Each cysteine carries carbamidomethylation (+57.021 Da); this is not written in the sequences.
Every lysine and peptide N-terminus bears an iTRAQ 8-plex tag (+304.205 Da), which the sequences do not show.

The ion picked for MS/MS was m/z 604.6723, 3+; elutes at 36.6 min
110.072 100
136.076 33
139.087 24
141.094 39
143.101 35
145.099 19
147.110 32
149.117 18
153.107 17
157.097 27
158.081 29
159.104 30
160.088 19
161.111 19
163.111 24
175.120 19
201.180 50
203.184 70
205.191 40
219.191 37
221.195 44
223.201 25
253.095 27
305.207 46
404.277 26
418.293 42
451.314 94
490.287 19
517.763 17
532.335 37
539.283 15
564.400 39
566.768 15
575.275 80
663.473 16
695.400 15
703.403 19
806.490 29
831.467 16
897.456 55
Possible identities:
- LNYSDHDVIK	almost certain
Modified residues: only the fixed ones
Calculated monoisotopic mass: 1811.0039 Da
Intensity explained: 40%
Backbone bonds with an ion: 8 of 9
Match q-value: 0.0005
Protein: AP-2 complex subunit mu (AP2M1, A0A0B8RTX5)
Species: Sus scrofa
Stretches of unproven order: S4-D5
Fragment matches: 451.314 (y1), 564.400 (y2), 663.473 (y3), 418.293 (b1), 532.335 (b2), 695.400 (b3), 897.456 (b5), 517.763 (b6(2+)), 575.275 (b7(2+)), 566.768 (b7-17(2+)), 110.072 (immonium H), 136.076 (immonium Y)

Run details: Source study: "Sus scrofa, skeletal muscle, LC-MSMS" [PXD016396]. The specimen is from Sus scrofa domesticus. Recorded for this sample: run type: fraction series; strain: Duroc x Landrace x Large White crossbred; material: longissimus dorsi skeletal muscle; multiplexed diets: control (1.31% lysine), lysine deficiency (0.83% lysine), lysine rescue, pooled reference; fraction: 10. Digestion was done with trypsin. Data were collected with HCD fragmentation on Orbitrap Fusion.